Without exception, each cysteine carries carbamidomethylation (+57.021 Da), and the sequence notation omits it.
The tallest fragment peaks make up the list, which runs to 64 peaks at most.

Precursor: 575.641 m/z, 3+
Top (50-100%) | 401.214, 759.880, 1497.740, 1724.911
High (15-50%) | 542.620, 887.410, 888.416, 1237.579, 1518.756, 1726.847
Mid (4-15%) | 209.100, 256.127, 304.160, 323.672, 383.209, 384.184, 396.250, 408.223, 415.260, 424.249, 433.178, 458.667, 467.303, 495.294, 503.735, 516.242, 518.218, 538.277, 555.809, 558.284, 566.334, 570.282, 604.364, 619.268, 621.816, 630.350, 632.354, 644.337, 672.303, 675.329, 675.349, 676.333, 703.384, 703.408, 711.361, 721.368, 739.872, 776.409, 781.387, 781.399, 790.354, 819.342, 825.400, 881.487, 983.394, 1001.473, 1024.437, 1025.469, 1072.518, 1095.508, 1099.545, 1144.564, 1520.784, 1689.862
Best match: VKGPTVAAGYHKDPER
Reliability: secure, 99%
Modifications: none | Share of listed intensity explained: 39% | Cleavages seen: 10 of 15 | Organism: Caulobacter vibrioides | Precursor neutral mass: 1723.901 Da | Order not shown by the fragments: G3-T5, V6-A7, G9-Y10, E15-R16
Fragment ions:
* 304.160 = y2
* 383.209 = y3-18
* 384.184 = y3-17
* 401.214 = y3
* 516.242 = y4
* 542.620 = y15^3+
* 621.816 = y11^2+
* 644.337 = y5
* 781.399 = y6
* 1001.473 = y8
* 1072.518 = y9
* 1497.740 = y14
* 1724.911 = parent
Probable co-eluting peptide: AHPAIAAAHPDHHPER, 3+, precursor 576.29. Ions: y4 538.277, b7 632.354, y5 675.329, b8 703.384, y7 887.410, y9 1095.508, y11 1237.579, y14 1518.756

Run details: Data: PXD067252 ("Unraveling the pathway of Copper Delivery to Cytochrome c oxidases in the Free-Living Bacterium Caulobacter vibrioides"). The sample comes from Caulobacter vibrioides NA1000. Conditions of this sample: strain: NA1000; material: whole cells. The sample was digested using trypsin. Spectra from timsTOF Pro.